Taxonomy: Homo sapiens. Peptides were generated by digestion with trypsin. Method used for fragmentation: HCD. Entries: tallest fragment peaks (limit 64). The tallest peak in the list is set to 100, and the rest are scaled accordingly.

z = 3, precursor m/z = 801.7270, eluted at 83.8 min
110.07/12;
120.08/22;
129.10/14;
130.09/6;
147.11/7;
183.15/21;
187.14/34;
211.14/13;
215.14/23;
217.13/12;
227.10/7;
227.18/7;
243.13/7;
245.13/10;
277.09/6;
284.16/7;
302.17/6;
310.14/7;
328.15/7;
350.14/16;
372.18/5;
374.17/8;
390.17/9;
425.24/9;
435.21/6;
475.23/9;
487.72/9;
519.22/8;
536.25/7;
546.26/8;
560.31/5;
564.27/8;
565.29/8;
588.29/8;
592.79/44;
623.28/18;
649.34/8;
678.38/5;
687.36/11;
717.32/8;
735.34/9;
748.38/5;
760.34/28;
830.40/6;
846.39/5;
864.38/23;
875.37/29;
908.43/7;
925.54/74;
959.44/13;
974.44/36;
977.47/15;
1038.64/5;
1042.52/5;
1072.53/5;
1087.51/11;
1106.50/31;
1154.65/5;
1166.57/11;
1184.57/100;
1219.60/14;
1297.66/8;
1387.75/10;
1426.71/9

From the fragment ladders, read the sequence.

The uncharged mass of the precursor at m/z 801.7270 (3+) is 2402.159 Da.

y-ion series, C-terminus onward, starting at 19.018 (water plus a proton):
y1 147.11: +128.09 = K
y? 536.25: +389.14 = residues left unassigned
y? 623.28: +87.03 = S
y? 760.34: +137.06 = H
y? 875.37: +115.03 = D
y? 974.44: +99.07 = V
y? 1087.51: +113.07 = L/I
y? 1184.57: +97.06 = P
y? 1297.66: +113.09 = L/I
y? 1426.71: +129.05 = E
Step from the last y ion to MH+: 976.46 = residues left unassigned

b series, N-terminal end first, starting from the mass of a proton (1.007):
b2 245.13: +244.12 = possibly F + P, or L/I + M
b3 374.17: +129.04 = E
b? 735.34: +361.17 = residues left unassigned
b? 864.38: +129.04 = E
b? 977.47: +113.09 = L/I
b? 1106.50: +129.03 = E
b? 1219.60: +113.10 = L/I

So far the sequence reads {244.12}E{361.17}ELELPLVDHS{389.14}K, with masses in place of the unread parts. Each L may be isoleucine.

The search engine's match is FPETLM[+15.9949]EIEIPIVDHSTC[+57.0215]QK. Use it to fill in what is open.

Gap 244.12 -> FP (244.121)
Gap 361.17 -> TLM[+15.9949] (361.167)
Gap 389.14 -> TC[+57.0215]Q (389.137)
The whole peptide comes to 2402.150 Da, against 2402.159 measured.

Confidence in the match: 0.98
Marked peaks: immonium H 110.07, immonium F 120.08, y1-H2O 129.10, y1-NH3 130.09, y1 147.11, internal IP-CO 183.15, internal IP 211.14, a2 217.13, internal PE 227.10, internal EI 243.13, b2 245.13, internal M[+15.9949]E 277.09, internal PET-H2O 310.14, internal PET 328.15, internal EIE 372.18, b3 374.17, internal LM[+15.9949]E 390.17, internal PIVD 425.24, y8++ 487.72, y4-NH3 519.22, y4 536.25, y10++ 592.79, y5 623.28, y11++ 649.34, internal PETLM[+15.9949]E 717.32, b6 735.34, y6 760.34, b7 864.38, y7 875.37, y15++ 908.43, b8-H2O 959.44, y8 974.44, b8 977.47, y9 1087.51, b9 1106.50, y10-H2O 1166.57, y10 1184.57, b10 1219.60, y11 1297.66, y12 1426.71
Apparently also in the isolation window: TISFDIPPQEILTK (2+), giving b2 215.14, b3 302.17, b5 564.27, y8 925.54, y12 1387.75